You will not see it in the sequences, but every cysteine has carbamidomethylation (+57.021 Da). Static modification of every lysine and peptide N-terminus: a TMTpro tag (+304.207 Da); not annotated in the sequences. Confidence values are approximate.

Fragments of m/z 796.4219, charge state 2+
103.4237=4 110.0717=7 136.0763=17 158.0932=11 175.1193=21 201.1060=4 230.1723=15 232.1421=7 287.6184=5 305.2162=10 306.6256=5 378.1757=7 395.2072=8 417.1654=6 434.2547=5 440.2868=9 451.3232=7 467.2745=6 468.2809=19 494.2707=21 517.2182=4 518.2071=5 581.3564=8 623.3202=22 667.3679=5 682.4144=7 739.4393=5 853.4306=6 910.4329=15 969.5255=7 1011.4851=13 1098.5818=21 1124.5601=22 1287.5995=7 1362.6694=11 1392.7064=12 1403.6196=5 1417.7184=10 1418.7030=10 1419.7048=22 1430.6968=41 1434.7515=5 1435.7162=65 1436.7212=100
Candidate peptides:
1) YLTGTEEVYGR (0.99)
Calculated monoisotopic mass: 1590.8214 Da
Precursor error: +4.9 ppm
Bonds covered: 9 of 10
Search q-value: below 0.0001
From protein: Protein FAM171B (Fam171b, Q14CH0)
Species: Mus musculus
Neutral mass: 1590.829 Da
Residues whose order the peaks leave open: T5-E6
Peak annotations:
175.1193: y1 +R
232.1421: y2 +G
395.2072: y3 +Y
494.2707: y4 +V
623.3202: y5 +E
910.4329: y8 +GTE
1011.4851: y9 +T
1124.5601: y10 +L
468.2809: b1 +Y
581.3564: b2 +L
682.4144: b3 +T
739.4393: b4 +G
969.5255: b6 +TE
1098.5818: b7 +E
1417.7184: b10 +VYG
158.0932: y1-NH3
378.1757: y3-NH3
440.2868: a1
417.1654: internal-GTEE
136.0763: immonium Y
305.2162: intact tag

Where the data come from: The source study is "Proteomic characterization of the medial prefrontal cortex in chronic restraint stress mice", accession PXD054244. The analysed material came from Mus musculus. Conditions of this sample: material: medial prefrontal cortex. Digestion of the proteins employed trypsin. The measurements were made on Orbitrap Fusion Lumos.